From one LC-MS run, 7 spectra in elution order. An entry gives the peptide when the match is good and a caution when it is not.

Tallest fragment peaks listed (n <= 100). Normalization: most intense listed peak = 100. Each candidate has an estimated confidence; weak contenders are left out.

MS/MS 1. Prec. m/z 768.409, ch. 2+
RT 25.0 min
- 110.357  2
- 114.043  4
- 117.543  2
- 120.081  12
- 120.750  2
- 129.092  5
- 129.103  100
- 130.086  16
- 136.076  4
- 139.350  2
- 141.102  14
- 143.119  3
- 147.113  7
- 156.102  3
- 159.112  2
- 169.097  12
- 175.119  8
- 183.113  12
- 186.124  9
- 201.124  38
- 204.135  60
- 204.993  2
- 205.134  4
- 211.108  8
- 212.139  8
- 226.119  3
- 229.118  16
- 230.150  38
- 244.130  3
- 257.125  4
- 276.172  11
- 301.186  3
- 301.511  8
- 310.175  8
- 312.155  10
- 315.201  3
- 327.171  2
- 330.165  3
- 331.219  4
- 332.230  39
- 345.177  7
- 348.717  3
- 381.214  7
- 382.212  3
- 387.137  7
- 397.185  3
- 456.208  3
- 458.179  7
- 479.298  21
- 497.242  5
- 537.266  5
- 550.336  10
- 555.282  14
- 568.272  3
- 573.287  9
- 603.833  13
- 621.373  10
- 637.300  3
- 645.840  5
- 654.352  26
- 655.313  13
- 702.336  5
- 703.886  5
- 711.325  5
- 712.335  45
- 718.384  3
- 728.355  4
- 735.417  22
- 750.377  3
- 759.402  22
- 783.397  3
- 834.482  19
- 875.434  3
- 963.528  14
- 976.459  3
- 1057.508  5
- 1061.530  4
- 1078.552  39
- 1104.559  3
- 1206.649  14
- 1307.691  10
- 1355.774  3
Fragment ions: 120.08 [immonium F], 129.10 [y1-H2O+], 130.09 [y1-NH3+], 147.11 [y1+], 201.12 [a2+], 211.11 [b2-H2O+], 212.14 [internal TK-H2O], 229.12 [b2+], 230.15 [internal TK], 244.13 [internal KD], 257.13 [internal NAA], 312.16 [b3-H2O+], 315.20 [y2-NH3+], 330.17 [b3+], 332.23 [y2+], 345.18 [internal TKD], 479.30 [y3+], 550.34 [y4+], 555.28 [b5-H2O+], 573.29 [b5+], 603.83 [y10++], 621.37 [y5+], 645.84 [y11-NH3++], 654.35 [y11++], 702.34 [b6+], 703.89 [y12++], 718.38 [y6-NH3+], 735.42 [y6+], 759.40 [precursor-H2O++], 783.40 [b7-H2O+], 834.48 [y7+], 963.53 [y8+], 1057.51 [b10+], 1061.53 [y9-NH3+], 1078.55 [y9+], 1206.65 [y10+], 1307.69 [y11+]
Peptide matches:
* EVTKDEVNAAFK(+57.02)K (likely)

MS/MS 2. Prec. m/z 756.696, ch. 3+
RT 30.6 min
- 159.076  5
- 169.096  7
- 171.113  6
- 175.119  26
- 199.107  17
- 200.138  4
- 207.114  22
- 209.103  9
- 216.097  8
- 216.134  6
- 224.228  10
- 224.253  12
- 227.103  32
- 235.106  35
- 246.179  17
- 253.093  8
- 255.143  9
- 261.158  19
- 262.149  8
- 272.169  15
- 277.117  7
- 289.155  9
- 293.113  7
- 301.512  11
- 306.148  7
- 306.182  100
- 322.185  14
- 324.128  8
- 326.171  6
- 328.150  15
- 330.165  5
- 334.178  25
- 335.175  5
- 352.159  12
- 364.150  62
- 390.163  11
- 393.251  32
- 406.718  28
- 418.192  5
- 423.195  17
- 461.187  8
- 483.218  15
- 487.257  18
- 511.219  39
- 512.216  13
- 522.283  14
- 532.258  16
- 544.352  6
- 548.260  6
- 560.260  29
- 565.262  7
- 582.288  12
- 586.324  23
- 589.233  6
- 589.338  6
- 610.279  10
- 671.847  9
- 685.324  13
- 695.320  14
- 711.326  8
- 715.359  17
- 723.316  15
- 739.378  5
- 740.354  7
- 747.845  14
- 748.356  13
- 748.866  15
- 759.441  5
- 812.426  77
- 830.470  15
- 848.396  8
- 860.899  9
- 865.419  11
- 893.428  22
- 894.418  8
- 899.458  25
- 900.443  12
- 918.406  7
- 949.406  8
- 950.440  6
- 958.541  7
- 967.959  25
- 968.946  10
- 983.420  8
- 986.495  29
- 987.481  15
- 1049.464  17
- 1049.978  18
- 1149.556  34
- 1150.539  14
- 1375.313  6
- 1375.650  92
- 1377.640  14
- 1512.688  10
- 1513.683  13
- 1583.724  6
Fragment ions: 171.11 [b1+], 175.12 [y1+], 199.11 [internal PE-CO], 209.10 [internal HA], 216.10 [internal TN], 227.10 [internal PE], 253.09 [internal DH], 255.14 [y2-NH3+], 272.17 [y2+], 293.11 [internal EY], 306.18 [a2+], 324.13 [internal DHA], 326.17 [internal PEV], 330.17 [internal EVT], 334.18 [b2+], 352.16 [internal VDH], 390.16 [internal PEY], 406.72 [y7++], 461.19 [internal DHAH], 487.26 [y4+], 560.26 [b9++], 586.32 [y5+], 685.32 [b5+], 715.36 [y6+], 747.85 [y13-H2O++], 748.36 [y13-NH3++], 812.43 [y7+], 860.90 [y15++], 893.43 [b7+], 899.46 [y8+], 918.41 [y16++], 967.96 [y17++], 986.50 [y9+], 1149.56 [y10+], 1375.65 [y12+], 1512.69 [y13+], 1513.68 [y13+ M+1], 1583.72 [y14+]
Peptide matches:
* (+57.02)-LYVDHAHPEYSSPEVTNPR (very likely)
Calculated monoisotopic mass: 2267.0607 Da | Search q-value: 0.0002

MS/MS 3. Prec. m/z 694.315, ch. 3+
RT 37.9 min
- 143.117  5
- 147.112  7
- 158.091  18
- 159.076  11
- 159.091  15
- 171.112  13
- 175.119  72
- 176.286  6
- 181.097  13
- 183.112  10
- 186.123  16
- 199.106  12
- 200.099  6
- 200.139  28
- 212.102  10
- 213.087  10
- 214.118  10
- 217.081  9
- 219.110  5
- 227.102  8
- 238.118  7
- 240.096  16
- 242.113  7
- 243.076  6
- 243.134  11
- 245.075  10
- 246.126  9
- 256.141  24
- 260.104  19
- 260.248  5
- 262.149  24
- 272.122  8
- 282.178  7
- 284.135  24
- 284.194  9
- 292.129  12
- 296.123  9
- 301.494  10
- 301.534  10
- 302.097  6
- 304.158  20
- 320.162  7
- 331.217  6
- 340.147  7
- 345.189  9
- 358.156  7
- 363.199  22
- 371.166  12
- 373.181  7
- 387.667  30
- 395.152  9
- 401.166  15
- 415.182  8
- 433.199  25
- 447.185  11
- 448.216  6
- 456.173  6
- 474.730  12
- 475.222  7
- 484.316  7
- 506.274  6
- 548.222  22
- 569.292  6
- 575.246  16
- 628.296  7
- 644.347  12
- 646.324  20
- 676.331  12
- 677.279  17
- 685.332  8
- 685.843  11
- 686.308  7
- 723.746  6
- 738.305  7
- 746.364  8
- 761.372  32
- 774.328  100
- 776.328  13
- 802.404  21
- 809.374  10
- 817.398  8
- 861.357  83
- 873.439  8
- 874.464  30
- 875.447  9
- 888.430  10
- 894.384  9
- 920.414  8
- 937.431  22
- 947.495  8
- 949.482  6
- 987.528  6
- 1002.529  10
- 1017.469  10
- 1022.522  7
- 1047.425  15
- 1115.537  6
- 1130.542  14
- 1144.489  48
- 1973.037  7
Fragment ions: 158.09 [y1-NH3+], 159.09 [immonium W], 175.12 [y1+], 183.11 [b2-NH3+], 199.11 [internal PE-CO], 200.14 [b2+], 213.09 [internal PN(+0.98)], 217.08 [internal ED-CO], 227.10 [internal PE], 245.08 [internal ED], 292.13 [internal YQ], 304.16 [y2+], 345.19 [b3-H2O+], 363.20 [b3+], 387.67 [y6++], 433.20 [y3+], 447.19 [internal YPN(+0.98)A], 548.22 [y4+], 575.25 [internal PN(+0.98)AYQ], 646.32 [b6+], 677.28 [y5+], 774.33 [y6+], 809.37 [b7+], 861.36 [y7+], 920.41 [b8-NH3+], 937.43 [b8+], 1017.47 [b9-NH3+], 1047.43 [y8+], 1144.49 [y9+]
Peptide matches:
* AKYPN(+0.98)AYQPWSPEDEER (very likely)
Calculated monoisotopic mass: 2079.9174 Da | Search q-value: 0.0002

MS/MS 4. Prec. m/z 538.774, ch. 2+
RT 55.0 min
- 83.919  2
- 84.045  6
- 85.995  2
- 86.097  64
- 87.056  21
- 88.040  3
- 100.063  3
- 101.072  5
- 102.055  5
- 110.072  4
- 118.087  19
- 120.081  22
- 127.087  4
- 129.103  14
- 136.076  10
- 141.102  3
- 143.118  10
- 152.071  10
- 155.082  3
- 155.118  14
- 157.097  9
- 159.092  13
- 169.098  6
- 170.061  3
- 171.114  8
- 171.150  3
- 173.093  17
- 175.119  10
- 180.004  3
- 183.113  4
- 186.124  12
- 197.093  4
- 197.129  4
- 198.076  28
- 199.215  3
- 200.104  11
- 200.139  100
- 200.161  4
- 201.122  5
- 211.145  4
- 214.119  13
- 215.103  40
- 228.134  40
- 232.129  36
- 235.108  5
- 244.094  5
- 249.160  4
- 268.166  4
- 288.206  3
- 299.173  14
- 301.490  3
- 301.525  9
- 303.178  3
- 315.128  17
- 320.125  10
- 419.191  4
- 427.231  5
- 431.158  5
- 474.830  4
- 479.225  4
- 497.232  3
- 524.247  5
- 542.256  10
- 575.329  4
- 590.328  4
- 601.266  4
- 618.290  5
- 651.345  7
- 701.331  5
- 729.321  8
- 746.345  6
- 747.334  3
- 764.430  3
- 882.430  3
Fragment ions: 84.05 [immonium Q-NH3], 86.10 [immonium L/I], 87.06 [a1+], 88.04 [immonium D], 101.07 [immonium Q], 118.09 [y1+], 120.08 [immonium F], 129.10 [internal GV-CO], 157.10 [internal GV], 200.10 [internal AQ], 200.14 [a2+], 214.12 [y2-H2O+], 215.10 [y2-NH3+], 228.13 [b2+], 232.13 [y2+], 244.09 [internal QD], 299.17 [b3+], 315.13 [internal AQD], 320.13 [internal DFG], 419.19 [internal DFGV], 427.23 [b4+], 524.25 [b5-H2O+], 542.26 [b5+], 729.32 [b7-NH3+], 746.35 [b7+]
Peptide matches:
* (+57.02)-GIAQDFGVNV (likely)

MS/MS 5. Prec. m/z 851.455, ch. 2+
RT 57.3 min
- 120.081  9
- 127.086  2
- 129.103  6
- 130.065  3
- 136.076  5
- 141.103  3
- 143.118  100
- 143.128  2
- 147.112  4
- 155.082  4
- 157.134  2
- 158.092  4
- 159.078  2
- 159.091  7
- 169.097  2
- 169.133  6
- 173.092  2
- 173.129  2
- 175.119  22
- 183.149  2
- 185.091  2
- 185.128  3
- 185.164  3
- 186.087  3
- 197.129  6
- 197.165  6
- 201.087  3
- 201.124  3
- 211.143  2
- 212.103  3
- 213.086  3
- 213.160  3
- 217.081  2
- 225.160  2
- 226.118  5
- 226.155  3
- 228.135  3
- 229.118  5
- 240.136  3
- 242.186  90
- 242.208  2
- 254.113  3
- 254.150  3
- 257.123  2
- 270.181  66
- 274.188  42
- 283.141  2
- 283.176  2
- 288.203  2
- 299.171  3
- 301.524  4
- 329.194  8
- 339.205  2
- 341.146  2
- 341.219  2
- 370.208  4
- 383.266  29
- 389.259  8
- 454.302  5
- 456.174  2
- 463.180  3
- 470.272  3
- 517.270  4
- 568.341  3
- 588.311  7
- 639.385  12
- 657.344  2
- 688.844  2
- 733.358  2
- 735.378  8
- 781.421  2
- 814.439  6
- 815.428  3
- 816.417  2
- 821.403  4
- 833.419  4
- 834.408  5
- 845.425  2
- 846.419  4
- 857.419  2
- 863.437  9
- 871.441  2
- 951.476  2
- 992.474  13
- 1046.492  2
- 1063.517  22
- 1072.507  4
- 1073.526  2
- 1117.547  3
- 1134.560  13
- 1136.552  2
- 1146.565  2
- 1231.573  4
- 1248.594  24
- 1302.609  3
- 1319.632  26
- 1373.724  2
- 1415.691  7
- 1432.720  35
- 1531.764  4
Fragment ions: 120.08 [immonium F], 143.12 [a1+], 157.13 [internal LA-CO], 158.09 [y1-NH3+], 173.09 [internal AE-CO], 175.12 [y1+], 185.13 [internal LA], 185.16 [internal VL-CO], 186.09 [internal AN], 201.09 [internal AE], 213.16 [internal VL], 242.19 [a2+], 257.12 [internal ANA], 270.18 [b2+], 274.19 [y2+], 299.17 [internal LAN], 370.21 [internal LANA], 383.27 [b3+], 454.30 [b4+], 517.27 [y4+], 568.34 [b5+], 588.31 [y5+], 639.39 [b6+], 735.38 [y6+], 845.43 [y7-H2O+], 846.42 [y7-NH3+], 863.44 [y7+], 992.47 [y8+], 1046.49 [y9-NH3+], 1063.52 [y9+], 1134.56 [y10+], 1231.57 [y11-NH3+], 1248.59 [y11+], 1302.61 [y12-NH3+], 1319.63 [y12+], 1415.69 [y13-NH3+], 1432.72 [y13+]
Peptide matches:
* (+57.02)-IVLANAAEQFAQDVR (likely)

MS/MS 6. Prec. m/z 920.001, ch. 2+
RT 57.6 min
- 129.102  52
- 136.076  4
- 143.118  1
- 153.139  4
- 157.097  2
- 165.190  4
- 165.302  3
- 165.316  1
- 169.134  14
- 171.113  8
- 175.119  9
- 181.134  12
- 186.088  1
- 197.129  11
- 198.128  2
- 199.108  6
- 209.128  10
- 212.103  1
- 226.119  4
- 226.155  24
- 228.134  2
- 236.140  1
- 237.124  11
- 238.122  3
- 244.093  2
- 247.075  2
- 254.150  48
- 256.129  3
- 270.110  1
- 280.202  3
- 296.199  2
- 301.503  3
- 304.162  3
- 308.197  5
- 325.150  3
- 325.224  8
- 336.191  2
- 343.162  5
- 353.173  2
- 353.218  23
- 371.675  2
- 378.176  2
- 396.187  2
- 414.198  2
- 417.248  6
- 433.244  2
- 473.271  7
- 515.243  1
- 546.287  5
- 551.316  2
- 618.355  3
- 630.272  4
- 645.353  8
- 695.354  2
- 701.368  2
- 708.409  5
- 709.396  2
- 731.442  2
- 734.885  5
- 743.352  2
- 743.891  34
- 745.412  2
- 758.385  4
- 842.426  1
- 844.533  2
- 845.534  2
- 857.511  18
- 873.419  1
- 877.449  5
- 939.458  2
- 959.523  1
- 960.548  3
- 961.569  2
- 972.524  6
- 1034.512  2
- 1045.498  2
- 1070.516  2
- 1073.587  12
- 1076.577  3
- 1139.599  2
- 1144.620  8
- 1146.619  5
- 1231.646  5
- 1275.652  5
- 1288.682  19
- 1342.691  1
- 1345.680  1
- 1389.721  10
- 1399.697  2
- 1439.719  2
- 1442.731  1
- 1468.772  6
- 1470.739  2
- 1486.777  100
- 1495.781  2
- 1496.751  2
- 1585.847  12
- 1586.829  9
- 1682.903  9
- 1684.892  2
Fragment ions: 129.10 [a1+], 157.10 [b1+], 169.13 [internal PV-CO], 171.11 [internal PT-CO], 175.12 [y1+], 197.13 [internal PV], 199.11 [internal PT], 226.16 [a2+], 236.14 [b2-H2O+], 254.15 [b2+], 256.13 [internal PTG], 304.16 [y2+], 325.22 [a3+], 343.16 [internal PTGS], 353.22 [b3+], 414.20 [internal PTGSA], 417.25 [y3+], 515.24 [internal PTGSAT], 546.29 [y4+], 551.32 [b5+], 645.35 [y5+], 734.89 [y14-H2O++], 743.89 [y14++], 857.51 [y7+], 972.52 [y8+], 1073.59 [y9+], 1144.62 [y10+], 1231.65 [y11+], 1288.68 [y12+], 1389.72 [y13+], 1468.77 [y14-H2O+], 1486.78 [y14+], 1585.85 [y15+], 1682.90 [y16+]
Peptide matches:
* (+57.02)-VPVPTGSATDLVVELER (likely)

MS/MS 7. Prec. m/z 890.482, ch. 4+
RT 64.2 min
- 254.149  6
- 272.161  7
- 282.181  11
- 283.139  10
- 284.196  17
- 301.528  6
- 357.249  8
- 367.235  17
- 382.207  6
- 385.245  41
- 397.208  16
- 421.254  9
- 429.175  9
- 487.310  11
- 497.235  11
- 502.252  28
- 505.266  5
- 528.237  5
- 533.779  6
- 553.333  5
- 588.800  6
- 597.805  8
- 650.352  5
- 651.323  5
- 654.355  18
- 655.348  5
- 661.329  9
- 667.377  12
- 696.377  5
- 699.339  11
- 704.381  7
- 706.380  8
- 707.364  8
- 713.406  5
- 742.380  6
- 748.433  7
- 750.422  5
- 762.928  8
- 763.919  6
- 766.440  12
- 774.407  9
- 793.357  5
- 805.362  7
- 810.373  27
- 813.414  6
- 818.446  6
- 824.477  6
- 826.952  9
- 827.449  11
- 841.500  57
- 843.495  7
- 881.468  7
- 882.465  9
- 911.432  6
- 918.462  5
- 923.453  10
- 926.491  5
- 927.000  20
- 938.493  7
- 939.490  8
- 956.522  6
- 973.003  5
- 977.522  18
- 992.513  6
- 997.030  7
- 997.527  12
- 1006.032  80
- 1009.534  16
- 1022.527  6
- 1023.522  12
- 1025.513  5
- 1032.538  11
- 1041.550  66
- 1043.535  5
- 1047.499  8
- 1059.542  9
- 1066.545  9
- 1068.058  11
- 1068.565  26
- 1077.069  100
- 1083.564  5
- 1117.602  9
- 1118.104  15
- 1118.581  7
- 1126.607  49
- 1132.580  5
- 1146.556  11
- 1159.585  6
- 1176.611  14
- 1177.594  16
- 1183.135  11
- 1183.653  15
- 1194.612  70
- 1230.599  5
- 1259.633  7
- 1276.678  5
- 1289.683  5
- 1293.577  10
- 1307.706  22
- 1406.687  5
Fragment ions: 254.15 [internal GLT-H2O], 272.16 [internal GLT], 283.14 [internal PAN], 284.20 [b3+], 357.25 [a4+], 367.24 [b4-H2O+], 382.21 [internal PANV], 385.25 [b4+], 421.25 [y7++], 487.31 [y4+], 497.24 [internal PANVN(+0.98)], 553.33 [b6+], 650.35 [b7-NH3+], 667.38 [b7+], 696.38 [y6-NH3+], 706.38 [y13++], 713.41 [y6+], 748.43 [b8-H2O+], 762.93 [y14++], 766.44 [b8+], 818.45 [y15-NH3++], 824.48 [y7-NH3+], 826.95 [y15++], 827.45 [y15++ M+1], 841.50 [y7+], 881.47 [b9+], 882.47 [y16-H2O++], 927.00 [y17++], 938.49 [b10+], 939.49 [y8-NH3+], 956.52 [y8+], 977.52 [y18++], 992.51 [b11-NH3+], 997.03 [y19-H2O++], 997.53 [y19-NH3++], 1006.03 [y19++], 1009.53 [b11+], 1032.54 [y20-H2O++], 1041.55 [y20++], 1066.55 [b12+], 1068.06 [y21-H2O++], 1068.57 [y21-H2O++ M+1], 1077.07 [y21++], 1117.60 [y22-H2O++], 1118.10 [y22-H2O++ M+1], 1126.61 [y22++], 1176.61 [b13-H2O+], 1177.59 [b13-NH3+], 1183.14 [y23++], 1194.61 [b13+], 1289.68 [b14-H2O+], 1307.71 [b14+]
Peptide matches:
* LGLTPANVN(+0.98)GAGQIVAAGTAEQLAALAEDKPEGVRR (near certain)
Calculated monoisotopic mass: 3557.8802 Da | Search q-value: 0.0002

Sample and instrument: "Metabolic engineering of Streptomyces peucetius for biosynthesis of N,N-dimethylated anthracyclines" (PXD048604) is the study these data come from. Species: Streptomyces peucetius subsp. caesius. The digestion used trypsin. Spectra from Q Exactive HF, fragmentation method HCD.